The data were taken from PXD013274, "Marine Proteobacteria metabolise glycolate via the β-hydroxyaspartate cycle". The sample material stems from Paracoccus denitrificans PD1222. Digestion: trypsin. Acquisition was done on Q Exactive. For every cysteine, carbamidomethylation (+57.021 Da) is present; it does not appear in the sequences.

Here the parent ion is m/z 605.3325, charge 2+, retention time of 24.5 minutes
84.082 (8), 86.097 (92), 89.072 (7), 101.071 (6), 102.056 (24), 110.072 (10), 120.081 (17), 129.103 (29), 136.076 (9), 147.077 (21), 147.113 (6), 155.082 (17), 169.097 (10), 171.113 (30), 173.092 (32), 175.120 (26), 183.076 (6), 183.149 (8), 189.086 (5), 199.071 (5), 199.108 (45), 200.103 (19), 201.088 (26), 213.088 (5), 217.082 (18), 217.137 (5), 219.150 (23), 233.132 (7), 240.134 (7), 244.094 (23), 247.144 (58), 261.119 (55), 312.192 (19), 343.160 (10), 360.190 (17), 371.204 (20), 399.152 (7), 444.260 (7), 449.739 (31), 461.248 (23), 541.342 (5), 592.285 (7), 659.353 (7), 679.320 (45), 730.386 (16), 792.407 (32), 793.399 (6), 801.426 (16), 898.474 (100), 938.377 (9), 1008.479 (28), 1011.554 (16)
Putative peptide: TPLPAASQPATR
Assignment confidence: 0.99
Modifications: none
Monoisotopic mass: 1208.6513 Da
Precursor mass error: -0.7 ppm
Explained intensity: 39%
Cleavages seen: 7 of 11
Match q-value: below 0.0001
Organism: Paracoccus denitrificans
Measured neutral mass: 1208.650 Da
Fragment annotation: Imm-L/I 86.10, Imm-Q 101.07, a2 171.11, y1 175.12, b2 199.11, int PAA 240.13, b3 312.19, y4 444.26, y9++ 449.74, y6 659.35, y7 730.39, y8 801.43, y9 898.47, y10 1011.55
Likely interfering peptide: AESELSMAQSR, 2+, precursor 604.78. Ions: b2 201.09, y4 461.25, y5 592.29, y6 679.32, y7 792.41, y9 1008.48